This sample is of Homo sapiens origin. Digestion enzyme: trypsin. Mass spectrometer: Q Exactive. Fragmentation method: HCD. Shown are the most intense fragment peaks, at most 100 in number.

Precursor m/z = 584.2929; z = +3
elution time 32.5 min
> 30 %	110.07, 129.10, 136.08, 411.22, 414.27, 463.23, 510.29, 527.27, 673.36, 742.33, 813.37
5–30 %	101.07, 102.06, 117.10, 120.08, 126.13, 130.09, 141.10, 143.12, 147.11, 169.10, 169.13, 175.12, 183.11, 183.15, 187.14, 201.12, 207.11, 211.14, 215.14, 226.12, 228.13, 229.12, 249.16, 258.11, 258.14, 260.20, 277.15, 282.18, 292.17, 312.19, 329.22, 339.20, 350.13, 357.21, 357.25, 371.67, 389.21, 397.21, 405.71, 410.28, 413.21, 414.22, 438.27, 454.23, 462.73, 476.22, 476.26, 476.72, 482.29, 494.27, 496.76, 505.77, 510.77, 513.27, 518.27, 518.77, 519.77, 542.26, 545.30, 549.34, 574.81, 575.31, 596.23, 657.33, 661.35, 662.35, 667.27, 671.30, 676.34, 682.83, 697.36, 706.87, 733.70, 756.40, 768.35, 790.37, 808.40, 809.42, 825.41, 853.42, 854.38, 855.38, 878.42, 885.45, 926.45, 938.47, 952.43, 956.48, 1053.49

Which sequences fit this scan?
YKYLEQLAAEEHEK
Conf.: 99%

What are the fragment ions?
imm Q at 101.07; imm E at 102.06; imm H at 110.07; y1-H2O at 129.10; y1-NH3 at 130.09; imm Y at 136.08; y1 at 147.11; y3++ at 207.11; y2-H2O at 258.14; b2 at 292.17; y6++ at 371.67; y3 at 413.21; y4 at 542.26; y5 at 671.30; b5 at 697.36; y6 at 742.33; y7 at 813.37; b6 at 825.41; y8 at 926.45

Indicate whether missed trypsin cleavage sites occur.
1; cleavage was missed after K2.

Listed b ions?
b2, b5 and b6.

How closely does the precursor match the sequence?
By calculation the m/z is 584.2931, which means an error of -0.3 ppm.